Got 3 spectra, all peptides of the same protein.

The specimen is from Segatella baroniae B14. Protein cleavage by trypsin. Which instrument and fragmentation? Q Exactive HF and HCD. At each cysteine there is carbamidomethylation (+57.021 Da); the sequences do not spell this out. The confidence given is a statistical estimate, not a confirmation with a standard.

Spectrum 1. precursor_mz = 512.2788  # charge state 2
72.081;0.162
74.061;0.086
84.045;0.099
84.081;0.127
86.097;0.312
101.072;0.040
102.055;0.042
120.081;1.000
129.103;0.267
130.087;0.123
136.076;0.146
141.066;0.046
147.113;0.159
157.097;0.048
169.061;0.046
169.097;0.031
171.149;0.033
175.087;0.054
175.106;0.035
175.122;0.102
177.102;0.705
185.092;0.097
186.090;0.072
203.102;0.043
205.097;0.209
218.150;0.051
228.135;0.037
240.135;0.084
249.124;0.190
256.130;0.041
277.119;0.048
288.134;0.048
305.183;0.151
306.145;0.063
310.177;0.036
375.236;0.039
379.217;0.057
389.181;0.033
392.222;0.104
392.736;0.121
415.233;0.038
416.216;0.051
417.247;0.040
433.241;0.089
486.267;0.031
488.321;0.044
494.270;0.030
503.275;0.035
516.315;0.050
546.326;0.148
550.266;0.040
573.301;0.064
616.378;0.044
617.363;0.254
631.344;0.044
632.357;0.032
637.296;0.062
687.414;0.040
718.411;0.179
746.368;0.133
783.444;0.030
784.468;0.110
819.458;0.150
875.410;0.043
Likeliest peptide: GFTTALQSAK, probability 0.99
Annotated peaks:
147.113 → y1
218.150 → y2
305.183 → y3
433.241 → y4
546.326 → y5
617.363 → y6
718.411 → y7
819.458 → y8
205.097 → b2
306.145 → b3
129.103 → y1-H2O
130.087 → y1-NH3
415.233 → y4-H2O
416.216 → y4-NH3
288.134 → b3-H2O
389.181 → b4-H2O
573.301 → b6-H2O
177.102 → a2
503.275 → precursor-H2O^2
175.106 → internal-TT-CO
185.092 → internal-TT-H2O
203.102 → internal-TT
249.124 → internal-FT
74.061 → T immonium
84.045 → Q-NH3 immonium
84.081 → K-NH3 immonium
86.097 → L/I immonium
101.072 → Q immonium
120.081 → F immonium

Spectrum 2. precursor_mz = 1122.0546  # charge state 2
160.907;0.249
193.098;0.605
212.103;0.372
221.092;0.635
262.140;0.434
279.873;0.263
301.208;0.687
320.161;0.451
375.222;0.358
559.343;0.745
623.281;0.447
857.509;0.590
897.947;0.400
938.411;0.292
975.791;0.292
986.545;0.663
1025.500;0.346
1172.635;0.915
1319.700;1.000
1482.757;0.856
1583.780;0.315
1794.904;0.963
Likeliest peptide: GYVEPNTYFWENAIALLDK, probability 0.99
Annotated peaks:
262.140 → y2
375.222 → y3
559.343 → y5
857.509 → y8
986.545 → y9
1172.635 → y10
1319.700 → y11
1482.757 → y12
1583.780 → y13
1794.904 → y15
897.947 → y15^2
221.092 → b2
320.161 → b3
193.098 → a2
212.103 → internal-PN
623.281 → internal-PNTYF

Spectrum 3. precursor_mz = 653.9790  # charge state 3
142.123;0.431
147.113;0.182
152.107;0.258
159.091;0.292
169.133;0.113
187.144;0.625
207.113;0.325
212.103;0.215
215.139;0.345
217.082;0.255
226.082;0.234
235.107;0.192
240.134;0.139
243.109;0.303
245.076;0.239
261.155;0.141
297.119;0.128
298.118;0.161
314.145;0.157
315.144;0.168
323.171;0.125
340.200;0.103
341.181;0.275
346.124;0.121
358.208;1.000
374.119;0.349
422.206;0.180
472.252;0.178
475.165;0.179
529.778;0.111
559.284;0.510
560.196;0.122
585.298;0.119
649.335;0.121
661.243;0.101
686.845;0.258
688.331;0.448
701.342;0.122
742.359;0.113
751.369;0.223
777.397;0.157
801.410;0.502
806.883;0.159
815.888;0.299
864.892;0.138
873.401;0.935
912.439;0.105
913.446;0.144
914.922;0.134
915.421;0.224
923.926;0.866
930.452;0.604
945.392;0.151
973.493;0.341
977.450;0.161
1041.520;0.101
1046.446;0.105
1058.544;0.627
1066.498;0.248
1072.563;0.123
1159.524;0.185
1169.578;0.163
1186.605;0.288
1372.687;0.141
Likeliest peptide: LTDEEWQKELESNPNK, probability 0.99
Annotated peaks:
147.113 → y1
261.155 → y2
358.208 → y3
472.252 → y4
559.284 → y5
688.331 → y6
801.410 → y7
930.452 → y8
1058.544 → y9
529.778 → y9^2
1186.605 → y10
1372.687 → y11
686.845 → y11^2
751.369 → y12^2
815.888 → y13^2
873.401 → y14^2
923.926 → y15^2
215.139 → b2
1159.524 → b9
340.200 → y3-H2O
341.181 → y3-NH3
912.439 → y8-H2O
1041.520 → y9-NH3
1169.578 → y10-NH3
585.298 → y10-NH3^2
742.359 → y12-H2O^2
806.883 → y13-H2O^2
864.892 → y14-NH3^2
914.922 → y15-H2O^2
187.144 → a2
212.103 → internal-NP
217.082 → internal-TD
245.076 → internal-DE
315.144 → internal-WQ
346.124 → internal-TDE
374.119 → internal-DEE
475.165 → internal-TDEE
560.196 → internal-DEEW
159.091 → W immonium
915.421 → y15-H2O^2 M+1

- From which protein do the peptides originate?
  YARHG domain-containing protein (PBR_0857, D8E0N2).

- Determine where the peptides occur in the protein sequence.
  GFTTALQSAK (463-472), GYVEPNTYFWENAIALLDK (553-571), LTDEEWQKELESNPNK (717-732).

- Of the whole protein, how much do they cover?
  The coverage comes to 45 of 761 residues, or 6%.